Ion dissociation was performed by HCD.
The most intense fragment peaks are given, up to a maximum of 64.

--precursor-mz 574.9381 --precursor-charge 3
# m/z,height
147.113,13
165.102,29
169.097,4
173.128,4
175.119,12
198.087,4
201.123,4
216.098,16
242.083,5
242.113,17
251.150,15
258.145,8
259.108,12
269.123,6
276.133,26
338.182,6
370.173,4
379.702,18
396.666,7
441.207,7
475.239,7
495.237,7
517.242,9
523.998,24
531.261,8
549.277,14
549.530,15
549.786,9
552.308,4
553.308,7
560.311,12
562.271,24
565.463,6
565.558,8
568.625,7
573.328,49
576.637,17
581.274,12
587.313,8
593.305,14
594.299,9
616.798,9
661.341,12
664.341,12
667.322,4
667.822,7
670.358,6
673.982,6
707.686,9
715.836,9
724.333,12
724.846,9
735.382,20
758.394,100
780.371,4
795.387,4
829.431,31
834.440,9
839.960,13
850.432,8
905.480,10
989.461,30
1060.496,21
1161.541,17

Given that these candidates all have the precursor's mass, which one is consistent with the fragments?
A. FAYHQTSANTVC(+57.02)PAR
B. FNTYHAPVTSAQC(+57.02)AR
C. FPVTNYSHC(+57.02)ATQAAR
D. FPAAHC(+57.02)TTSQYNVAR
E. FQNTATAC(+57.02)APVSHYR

E
The b and y ions that match come to 1 for A, 2 for B, 1 for C, 1 for D and 17 for E.

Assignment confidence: 0.99
Annotated peaks:
internal-AP: 169.10
y1+: 175.12
internal-NT-H2O: 198.09
internal-NT: 216.10
b2-NH3+: 259.11
b2+: 276.13
y2+: 338.18
y6++: 379.70
y3+: 475.24
y8++: 495.24
b5+: 562.27
y10++: 581.27
y11++: 616.80
y5+: 661.34
y12++: 667.32
y13-NH3++: 715.84
y13++: 724.33
y6+: 758.39
y7+: 829.43
y8+: 989.46
y9+: 1060.50
b11+: 1161.54